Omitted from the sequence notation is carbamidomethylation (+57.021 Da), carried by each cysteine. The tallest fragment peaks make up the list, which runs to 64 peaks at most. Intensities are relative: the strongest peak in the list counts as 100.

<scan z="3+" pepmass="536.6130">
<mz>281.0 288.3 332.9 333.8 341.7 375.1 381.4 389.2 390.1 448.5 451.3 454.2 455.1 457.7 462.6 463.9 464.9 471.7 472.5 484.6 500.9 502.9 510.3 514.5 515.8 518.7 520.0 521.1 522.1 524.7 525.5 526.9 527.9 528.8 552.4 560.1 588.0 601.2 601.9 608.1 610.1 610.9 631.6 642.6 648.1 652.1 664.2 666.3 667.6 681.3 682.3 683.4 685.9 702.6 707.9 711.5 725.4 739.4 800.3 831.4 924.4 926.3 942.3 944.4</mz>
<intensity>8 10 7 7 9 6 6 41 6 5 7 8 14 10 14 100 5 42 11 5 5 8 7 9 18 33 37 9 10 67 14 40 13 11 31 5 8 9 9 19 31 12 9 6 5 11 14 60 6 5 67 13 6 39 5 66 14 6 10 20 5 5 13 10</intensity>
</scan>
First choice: DASGHLTPYNYTLR
Est. probability: 99%
Modified residues: none
Elemental formula: C71H106N20O23
Mass error: +26.8 ppm
Matched intensity: 46%
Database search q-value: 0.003
Observed mass: 1606.817 Da
Annotation:
y2 +LR 288.3
y3 +T 389.2
y4 +Y 552.4
y5 +N 666.3
y5++ 333.8
y7++ +PY 463.9
y8++ +T 514.5
y12++ 711.5
b7 682.3
b7++ 341.7
b9 +PY 942.3
b9++ 471.7
b11++ +NY 610.1
b9-H2O 924.4
b11-H2O++ 601.2
b7 13C 683.4

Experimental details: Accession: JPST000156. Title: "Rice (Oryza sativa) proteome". The sample was obtained from Oryza sativa. Conditions of this sample: material: undifferentiated cultured cells; extract: tryptic digest; fraction: SCX fraction 5. The protease here was trypsin. Acquired on LTQ Orbitrap. Fragment tolerance: 0.5 m/z.